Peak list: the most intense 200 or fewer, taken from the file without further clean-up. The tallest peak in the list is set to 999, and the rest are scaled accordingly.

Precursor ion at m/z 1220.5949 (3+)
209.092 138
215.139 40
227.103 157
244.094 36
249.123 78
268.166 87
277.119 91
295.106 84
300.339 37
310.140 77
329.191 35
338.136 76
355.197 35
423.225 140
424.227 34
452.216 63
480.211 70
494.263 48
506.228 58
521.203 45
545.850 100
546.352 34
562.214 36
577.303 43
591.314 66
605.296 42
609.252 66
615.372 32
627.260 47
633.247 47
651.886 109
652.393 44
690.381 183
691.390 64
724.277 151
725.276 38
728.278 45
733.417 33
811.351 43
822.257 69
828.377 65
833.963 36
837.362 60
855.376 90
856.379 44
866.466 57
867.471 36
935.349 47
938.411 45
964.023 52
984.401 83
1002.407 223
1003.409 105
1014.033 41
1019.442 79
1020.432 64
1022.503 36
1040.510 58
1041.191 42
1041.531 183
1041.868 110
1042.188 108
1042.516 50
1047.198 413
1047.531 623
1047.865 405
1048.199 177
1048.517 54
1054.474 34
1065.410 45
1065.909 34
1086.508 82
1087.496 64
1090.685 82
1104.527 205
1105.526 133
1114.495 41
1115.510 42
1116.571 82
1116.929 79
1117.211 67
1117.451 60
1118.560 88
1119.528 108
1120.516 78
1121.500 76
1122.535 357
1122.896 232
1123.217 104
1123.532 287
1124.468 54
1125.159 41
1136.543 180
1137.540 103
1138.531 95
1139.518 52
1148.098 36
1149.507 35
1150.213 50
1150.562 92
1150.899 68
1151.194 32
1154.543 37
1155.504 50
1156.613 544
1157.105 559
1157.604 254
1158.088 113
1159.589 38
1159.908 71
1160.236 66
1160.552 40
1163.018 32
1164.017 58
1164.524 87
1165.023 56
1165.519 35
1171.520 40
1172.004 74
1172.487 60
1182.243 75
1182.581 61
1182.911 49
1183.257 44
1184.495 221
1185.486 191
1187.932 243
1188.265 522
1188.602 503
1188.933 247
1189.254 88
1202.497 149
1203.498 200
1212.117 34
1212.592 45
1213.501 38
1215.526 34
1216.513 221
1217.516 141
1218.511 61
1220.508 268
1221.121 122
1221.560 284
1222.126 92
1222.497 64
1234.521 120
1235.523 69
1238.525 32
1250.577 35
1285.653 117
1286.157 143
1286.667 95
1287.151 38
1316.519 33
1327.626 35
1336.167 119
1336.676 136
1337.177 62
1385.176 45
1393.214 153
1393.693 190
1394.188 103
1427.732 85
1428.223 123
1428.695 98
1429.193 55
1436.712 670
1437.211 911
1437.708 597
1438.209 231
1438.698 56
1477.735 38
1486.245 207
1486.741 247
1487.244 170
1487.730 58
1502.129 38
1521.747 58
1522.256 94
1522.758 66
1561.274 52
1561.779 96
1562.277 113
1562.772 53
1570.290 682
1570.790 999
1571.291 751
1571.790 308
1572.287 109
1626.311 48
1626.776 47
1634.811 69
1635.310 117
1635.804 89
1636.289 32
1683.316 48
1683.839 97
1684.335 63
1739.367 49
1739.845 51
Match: IT[+79.9663]PEPAVSNTEEPSTTSTASNYPDVLTR[+6.0201]PSLHR[+6.0201]
Estimated probability: 0.90
Runners-up: none close
Modified residues: phosphorylation on T2, a heavy SILAC label on R28 and a heavy SILAC label on R33 | Molecular formula: C140[13C]12H244N43O59P | Explained intensity: 50% | Bond coverage: 16 of 32 | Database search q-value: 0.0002 | Source protein: Nuclear pore complex protein Nup153 (NUP153, P49790) | Taxon: Homo sapiens | Order not fixed by the main ion series: I1-T2, P13-T15, T16-A19, S20-N21, P23-D24, V25-R28, P29-R33
Fragment ions:
ion	m/z
y5	615.372
y9	1090.685
y9^2+	545.850
y11^2+	651.886
y12^2+	733.417
y14^2+	833.963
y18^2+	1014.033
y21^2+	1156.613
y23^2+	1285.653
y24^2+	1336.167
y25^2+	1393.214
y26^2+	1436.712
y27^2+	1486.245
y28^2+	1521.747
y29^2+	1570.290
y30^2+	1634.811
y31^2+	1683.316
b2	295.106
b4	521.203
y21-17^2+	1148.098
y22-18^2+	1212.117
y22-17^2+	1212.592
y26-18^2+	1427.732
y27-17^2+	1477.735
y29-18^2+	1561.274
y30-17^2+	1626.311
b4-98	423.225
b6-98	591.314
b7-98	690.381
b11-17	1202.497
b12-98	1250.577
parent-98^3+	1187.932
int(PAV)	268.166
int(PAVS)	355.197
int(PEPAV)	494.263
b4-98 13C	424.227
y9^2+ 13C	546.352
y11^2+ 13C	652.393
b7-98 13C	691.390
y21^2+ 13C	1157.105
y21^2+ 13C2	1157.604
parent-98^3+ 13C	1188.265
parent-98^3+ 13C2	1188.602
parent-98^3+ 13C3	1188.933
b11-17 13C	1203.498
y23^2+ 13C	1286.157
y23^2+ 13C2	1286.667
y24^2+ 13C	1336.676
y24^2+ 13C2	1337.177
y26-18^2+ 13C	1428.223
y26^2+ 13C	1437.211
y26^2+ 13C2	1437.708
y26^2+ 13C3	1438.209
y27^2+ 13C	1486.741
y27^2+ 13C2	1487.244
y28^2+ 13C	1522.256
y28^2+ 13C2	1522.758
y29-18^2+ 13C	1561.779
y29-18^2+ 13C2	1562.277
y29-18^2+ 13C3	1562.772
y29^2+ 13C	1570.790
y29^2+ 13C2	1571.291
y29^2+ 13C3	1571.790
y30^2+ 13C	1635.310
y30^2+ 13C2	1635.804

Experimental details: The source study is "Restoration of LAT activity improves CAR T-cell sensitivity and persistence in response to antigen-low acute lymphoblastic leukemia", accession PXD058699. Organism: Homo sapiens. The sample: strain: Jurkat (CD22BBz CAR clone) co-incubated with NALM6; material: cells; time: 15 min co-incubation; extract: phosphopeptides (TiO2 and Fe-NTA enrichment); fraction: high pH fraction 6. Peptides were produced with trypsin as the protease. MS/MS on Q Exactive HF-X, fragmentation by HCD.